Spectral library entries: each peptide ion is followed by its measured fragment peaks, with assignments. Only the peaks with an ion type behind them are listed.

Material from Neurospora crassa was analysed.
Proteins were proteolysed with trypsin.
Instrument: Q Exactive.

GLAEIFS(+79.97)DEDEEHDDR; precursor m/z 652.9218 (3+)
```text
- 102.056/14 [imm E]
- 110.072/14 [imm H]
- 120.081/73 [imm F]
- 143.118/100 [a2]
- 171.113/76 [b2]
- 173.092/18 [int. AE-CO]
- 175.119/39 [y1]
- 201.088/41 [int. AE]
- 242.150/25 [b3]
- 290.146/47 [y2]
- 371.193/8 [b4]
- 405.173/14 [y3]
- 513.692/9 [y8-H2O²⁺]
- 542.232/20 [y4]
- 614.724/14 [y10-H3PO4²⁺]
- 671.274/13 [y5]
- 688.256/21 [y11-H3PO4²⁺]
- 800.318/15 [y6]
- 915.345/10 [y7]
```
Posterior probability: 0.99